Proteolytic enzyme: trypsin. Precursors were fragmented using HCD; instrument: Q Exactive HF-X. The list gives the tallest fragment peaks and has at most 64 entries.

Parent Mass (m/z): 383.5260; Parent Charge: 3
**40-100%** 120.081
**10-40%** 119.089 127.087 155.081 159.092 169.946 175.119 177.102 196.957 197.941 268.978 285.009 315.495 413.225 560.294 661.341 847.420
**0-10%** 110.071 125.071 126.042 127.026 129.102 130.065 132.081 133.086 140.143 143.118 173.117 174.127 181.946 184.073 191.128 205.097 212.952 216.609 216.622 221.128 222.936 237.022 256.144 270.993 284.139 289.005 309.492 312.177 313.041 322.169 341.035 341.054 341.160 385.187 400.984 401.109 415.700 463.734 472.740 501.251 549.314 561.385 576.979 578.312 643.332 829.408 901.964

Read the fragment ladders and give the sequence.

The precursor ion (m/z 383.5260, charge 3+) has a neutral mass of 1147.556 Da.

y ions: C-terminus first, starting mass water plus a proton (19.018):
y1 175.119: +156.101 = R
y2 312.177: +137.058 = H
y3 413.225: +101.048 = T
y4 560.294: +147.069 = F
y5 661.341: +101.047 = T
y6 847.420: +186.079 = W
From: last y ion; to: whole peptide (MH+); difference: 301.14 = a gap that this step does not resolve

Together the steps give <gap 301.14>WTFTHR, with each open stretch written as its mass.

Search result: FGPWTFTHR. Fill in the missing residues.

301.14: FGP, 301.143 by calculation
Its calculated mass is 1147.556 Da, and the precursor gives 1147.556.

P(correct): 99%
Fragment assignments:
120.081 imm. F
661.341 y5
177.102 a2
413.225 y3
560.294 y4
159.092 imm. W
175.119 y1
847.420 y6
127.087 int GP-CO
155.081 int GP
315.495 y7^3
312.177 y2
205.097 b2
415.700 y6-NH3^2
284.139 b3-H2O
110.071 imm. H
472.740 y7^2
322.169 y5-H2O^2
341.160 int GPW
643.332 y5-H2O
501.251 y8^2
829.408 y6-H2O
463.734 y7-H2O^2
385.187 int PWT